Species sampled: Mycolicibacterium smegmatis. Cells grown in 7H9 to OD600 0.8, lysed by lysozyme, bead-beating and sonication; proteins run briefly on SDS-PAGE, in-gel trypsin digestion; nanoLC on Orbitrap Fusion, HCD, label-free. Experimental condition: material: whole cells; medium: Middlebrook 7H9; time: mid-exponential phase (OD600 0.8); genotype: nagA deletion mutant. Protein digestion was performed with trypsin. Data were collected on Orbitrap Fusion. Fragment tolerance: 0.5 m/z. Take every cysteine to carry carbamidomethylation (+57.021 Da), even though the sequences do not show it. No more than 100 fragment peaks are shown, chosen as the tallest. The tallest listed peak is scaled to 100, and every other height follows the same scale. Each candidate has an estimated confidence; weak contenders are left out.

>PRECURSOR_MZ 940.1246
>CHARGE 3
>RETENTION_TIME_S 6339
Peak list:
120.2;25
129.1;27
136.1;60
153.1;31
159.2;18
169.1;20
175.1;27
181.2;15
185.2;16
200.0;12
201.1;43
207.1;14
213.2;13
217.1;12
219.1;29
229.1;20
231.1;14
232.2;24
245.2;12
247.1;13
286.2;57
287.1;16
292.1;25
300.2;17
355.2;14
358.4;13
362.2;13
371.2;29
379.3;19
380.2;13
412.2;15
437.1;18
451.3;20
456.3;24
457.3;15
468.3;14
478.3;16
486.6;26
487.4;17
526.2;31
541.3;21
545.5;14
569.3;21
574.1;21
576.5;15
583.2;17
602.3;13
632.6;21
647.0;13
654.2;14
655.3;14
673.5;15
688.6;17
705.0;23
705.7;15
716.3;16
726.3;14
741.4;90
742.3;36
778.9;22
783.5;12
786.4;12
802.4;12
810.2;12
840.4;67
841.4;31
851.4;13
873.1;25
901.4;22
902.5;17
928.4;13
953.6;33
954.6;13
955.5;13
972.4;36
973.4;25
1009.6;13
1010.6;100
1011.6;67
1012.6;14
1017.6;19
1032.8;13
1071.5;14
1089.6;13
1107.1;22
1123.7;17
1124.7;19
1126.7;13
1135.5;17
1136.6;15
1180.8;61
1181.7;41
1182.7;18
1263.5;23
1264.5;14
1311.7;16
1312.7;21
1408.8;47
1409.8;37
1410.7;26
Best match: VFAM(ox)HNGQAYQFPMGLGLVSQFFGR, secure
Mods: oxidation on M4 | Chemical formula: C130H188N34O33S2 | Calculated mass: 2817.3519 Da | Error: +0.0 ppm | Share of listed intensity explained: 52% | Bonds covered: 20 of 24 | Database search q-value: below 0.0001 | Protein: UDP-galactopyranose mutase (glf, I7GAR6) | Residues whose order the peaks leave open: V1-F2, A3-H5, G7-Q8
What each peak is:
120.2,immonium F
136.1,immonium Y
175.1,y1
229.1,b2-18
232.2,y2
247.1,b2
300.2,b3-18
362.2,y3-17
371.2,y6^2
379.3,y3
451.3,b8^2
526.2,y4
602.3,b5
654.2,y5
705.0,y13^2
716.3,b6
741.4,y6
742.3,y6+i
840.4,y7
841.4,y7+i
901.4,b8
902.5,b8+i
953.6,y8
954.6,y8+i
972.4,b9
973.4,b9+i
1010.6,y9
1011.6,y9+i
1123.7,y10
1135.5,b10
1136.6,b10+i
1180.8,y11
1181.7,y11+i
1263.5,b11
1264.5,b11+i
1311.7,y12
1408.8,y13
1409.8,y13+i